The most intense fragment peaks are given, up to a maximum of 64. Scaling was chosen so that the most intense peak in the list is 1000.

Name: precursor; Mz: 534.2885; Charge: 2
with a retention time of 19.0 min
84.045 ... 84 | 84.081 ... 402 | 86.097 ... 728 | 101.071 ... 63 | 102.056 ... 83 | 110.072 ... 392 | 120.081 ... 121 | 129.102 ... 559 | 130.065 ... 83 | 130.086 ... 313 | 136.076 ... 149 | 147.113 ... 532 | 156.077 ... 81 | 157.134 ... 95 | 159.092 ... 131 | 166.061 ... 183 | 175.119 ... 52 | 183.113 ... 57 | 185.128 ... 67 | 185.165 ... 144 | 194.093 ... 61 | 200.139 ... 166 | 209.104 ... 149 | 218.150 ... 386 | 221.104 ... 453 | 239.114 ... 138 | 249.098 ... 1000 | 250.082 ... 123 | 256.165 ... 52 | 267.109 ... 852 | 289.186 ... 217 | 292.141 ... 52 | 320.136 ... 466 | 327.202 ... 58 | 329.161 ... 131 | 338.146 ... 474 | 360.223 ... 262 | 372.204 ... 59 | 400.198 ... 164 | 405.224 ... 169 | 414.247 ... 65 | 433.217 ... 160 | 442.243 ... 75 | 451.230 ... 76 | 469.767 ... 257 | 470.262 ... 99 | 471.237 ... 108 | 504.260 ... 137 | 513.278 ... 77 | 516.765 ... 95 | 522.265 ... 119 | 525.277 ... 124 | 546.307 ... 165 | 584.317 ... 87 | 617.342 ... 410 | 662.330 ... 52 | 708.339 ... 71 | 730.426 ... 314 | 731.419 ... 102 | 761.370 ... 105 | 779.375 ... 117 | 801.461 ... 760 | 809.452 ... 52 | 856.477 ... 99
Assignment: EHAIAWAAAK
Posterior probability: 99%
Close rivals: none
Molecular formula: C49H74N14O13
Precursor error: +6.1 ppm
Matched intensity: 80%
Cleavages seen: 9 of 9
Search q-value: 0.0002
Organism: Anaerostipes caccae
Observed mass: 1066.562 Da
Residues the ladder does not order: none
Peak labels: 84.05 immonium E-H2O | 84.08 immonium K-NH3 | 86.10 immonium L/I | 102.06 a1 | 110.07 immonium H | 129.10 y1-H2O | 130.09 y1-NH3 | 147.11 y1 | 157.13 internal AI-CO | 159.09 immonium W | 185.13 internal AI | 200.14 y2-H2O | 209.10 internal HA | 218.15 y2 | 239.11 a2 | 249.10 b2-H2O | 256.17 internal AIA | 267.11 b2 | 289.19 y3 | 320.14 b3-H2O | 329.16 internal AWA | 338.15 b3 | 360.22 y4 | 400.20 internal AWAA | 433.22 b4-H2O | 442.24 internal AIAW | 451.23 b4 | 469.77 y9^2 | 504.26 b5-H2O | 522.27 b5 | 525.28 precursor-H2O^2 | 546.31 y5 | 617.34 y6 | 708.34 b6 | 730.43 y7 | 761.37 b7-H2O | 779.38 b7 | 801.46 y8

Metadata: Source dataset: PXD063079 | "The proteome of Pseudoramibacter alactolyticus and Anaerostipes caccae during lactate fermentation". Species listed for the study: Anaerostipes caccae and Pseudoramibacter alactolyticus. Experimental condition: material: cells; time: mid-exponential phase. Protease for the digest: trypsin. Run on Q Exactive, fragmented with HCD.